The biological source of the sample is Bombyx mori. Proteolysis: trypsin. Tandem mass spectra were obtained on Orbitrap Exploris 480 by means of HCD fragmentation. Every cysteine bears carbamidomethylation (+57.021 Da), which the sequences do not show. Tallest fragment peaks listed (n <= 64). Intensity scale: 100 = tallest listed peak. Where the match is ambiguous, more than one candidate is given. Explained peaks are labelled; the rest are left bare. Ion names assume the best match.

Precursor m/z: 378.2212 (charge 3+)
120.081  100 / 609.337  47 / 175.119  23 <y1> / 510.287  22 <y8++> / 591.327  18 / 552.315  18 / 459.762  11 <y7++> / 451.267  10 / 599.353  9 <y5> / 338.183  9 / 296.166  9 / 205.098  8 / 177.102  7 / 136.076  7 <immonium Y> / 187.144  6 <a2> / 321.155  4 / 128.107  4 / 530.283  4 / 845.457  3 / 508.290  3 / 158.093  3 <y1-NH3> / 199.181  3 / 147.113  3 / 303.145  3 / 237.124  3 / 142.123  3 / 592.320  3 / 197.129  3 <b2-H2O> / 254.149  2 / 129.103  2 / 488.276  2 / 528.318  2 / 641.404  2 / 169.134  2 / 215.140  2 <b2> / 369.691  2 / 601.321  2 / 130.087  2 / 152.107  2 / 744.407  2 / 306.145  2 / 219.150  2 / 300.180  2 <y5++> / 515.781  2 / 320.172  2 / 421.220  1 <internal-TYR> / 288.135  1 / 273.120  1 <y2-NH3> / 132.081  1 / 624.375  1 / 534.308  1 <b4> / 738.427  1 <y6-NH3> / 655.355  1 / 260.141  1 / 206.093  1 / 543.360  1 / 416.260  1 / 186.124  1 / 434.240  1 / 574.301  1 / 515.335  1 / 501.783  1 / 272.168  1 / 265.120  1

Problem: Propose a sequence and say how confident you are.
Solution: LTYRPVIDR - firm, 99%

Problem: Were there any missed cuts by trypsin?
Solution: Zero missed sites.

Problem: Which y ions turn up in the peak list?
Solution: y1, y5, y7 and y8.

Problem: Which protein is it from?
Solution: Succinate dehydrogenase [ubiquinone] flavoprotein subunit, mitochondrial (101735811, A0A8R1WKJ3), residues 630 to 638.

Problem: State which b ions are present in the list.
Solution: b2 and b4.